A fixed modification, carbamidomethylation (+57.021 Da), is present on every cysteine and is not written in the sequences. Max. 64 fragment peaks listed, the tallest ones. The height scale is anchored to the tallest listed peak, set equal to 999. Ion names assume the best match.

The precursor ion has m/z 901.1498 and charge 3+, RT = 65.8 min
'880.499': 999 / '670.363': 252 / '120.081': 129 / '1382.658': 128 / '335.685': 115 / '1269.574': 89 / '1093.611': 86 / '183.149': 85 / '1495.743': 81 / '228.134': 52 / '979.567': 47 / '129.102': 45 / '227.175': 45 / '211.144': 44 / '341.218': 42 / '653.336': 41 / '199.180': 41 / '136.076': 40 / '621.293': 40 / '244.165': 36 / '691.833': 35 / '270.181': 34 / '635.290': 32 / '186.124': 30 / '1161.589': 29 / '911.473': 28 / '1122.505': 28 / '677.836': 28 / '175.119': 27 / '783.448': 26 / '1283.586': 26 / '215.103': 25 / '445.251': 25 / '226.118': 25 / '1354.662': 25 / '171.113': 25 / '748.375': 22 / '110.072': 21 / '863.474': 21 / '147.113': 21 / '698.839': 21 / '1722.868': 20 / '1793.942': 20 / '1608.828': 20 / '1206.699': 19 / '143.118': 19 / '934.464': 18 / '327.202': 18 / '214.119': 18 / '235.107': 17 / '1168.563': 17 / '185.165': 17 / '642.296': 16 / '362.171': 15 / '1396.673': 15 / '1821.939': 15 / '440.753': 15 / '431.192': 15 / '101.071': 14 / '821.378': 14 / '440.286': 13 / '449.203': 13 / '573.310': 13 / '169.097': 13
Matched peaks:
175.119: y1
445.251: y4
573.310: y5
670.363: y6
335.685: y6++
783.448: y7
880.499: y8
440.753: y8++
979.567: y9
1093.611: y10
1206.699: y11
215.103: b2
362.171: b3
449.203: b4
1122.505: b10
1269.574: b11
635.290: b11++
1382.658: b12
691.833: b12++
1495.743: b13
748.375: b13++
1608.828: b14
1722.868: b15
1821.939: b16
911.473: b16++
653.336: y6-NH3
863.474: y8-NH3
431.192: b4-H2O
1354.662: a12
1793.942: a16
183.149: int(PI-CO)
186.124: int(NV-CO)
199.180: int(IL-CO)
211.144: int(PI)
214.119: int(NV)
226.118: int(PQ)
227.175: int(IL)
228.134: int(LN)
235.107: int(FS)
327.202: int(LNV)
341.218: int(LLN)
440.286: int(LLNV)
101.071: immonium Q
120.081: immonium F
Ranked matches:
#1 VDFSLSSDRDFILLNVPIPQAQAR (confident)
PTMs: none; Monoisotopic mass: 2700.4235 Da; Mass error: +1.5 ppm; Explained intensity: 85%; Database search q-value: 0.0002; Observed mass: 2700.428 Da; Order not fixed by the main ion series: V1-D2, L5-D10, A21-A23

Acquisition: Protein cleavage by trypsin. Instrument used: Q Exactive HF-X.